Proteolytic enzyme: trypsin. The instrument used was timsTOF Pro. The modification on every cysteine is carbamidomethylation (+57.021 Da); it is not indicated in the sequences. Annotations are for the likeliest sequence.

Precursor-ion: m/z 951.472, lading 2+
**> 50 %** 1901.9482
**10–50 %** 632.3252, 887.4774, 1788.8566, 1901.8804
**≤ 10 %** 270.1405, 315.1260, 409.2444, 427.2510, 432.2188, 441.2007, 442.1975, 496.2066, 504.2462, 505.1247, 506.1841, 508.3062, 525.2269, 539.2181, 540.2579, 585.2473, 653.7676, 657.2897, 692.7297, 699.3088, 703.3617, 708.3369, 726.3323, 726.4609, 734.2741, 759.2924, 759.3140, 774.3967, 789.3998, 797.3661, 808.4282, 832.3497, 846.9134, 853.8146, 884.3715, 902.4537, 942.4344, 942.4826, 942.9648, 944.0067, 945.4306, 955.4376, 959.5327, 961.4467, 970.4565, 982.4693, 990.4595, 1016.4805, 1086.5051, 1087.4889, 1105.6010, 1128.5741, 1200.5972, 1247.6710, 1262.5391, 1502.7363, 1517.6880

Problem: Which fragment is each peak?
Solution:
y6: 632.33
y7: 703.36
y8: 774.40
y9: 887.48
y11: 1105.60
y13: 1247.67
y18: 1788.86
b4: 441.20
b5: 540.26
b7: 726.33
b8: 797.37
b11: 1128.57
prec-H2O^2+: 942.48
prec-NH3^2+: 942.96
prec: 1901.95

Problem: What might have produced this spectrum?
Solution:
  IPDDVDAAFAIAAPGHHGK: 99%

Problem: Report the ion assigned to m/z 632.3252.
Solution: m/z 632.3252 is y6: the last 6 residues (PGHHGK), charge 1+.

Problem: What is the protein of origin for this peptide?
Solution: Vitronectin (LOC106581031, A0A1S3NSE7, Salmo salar), residues 335 to 353.

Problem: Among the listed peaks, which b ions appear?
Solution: b4, b5, b7, b8 and b11.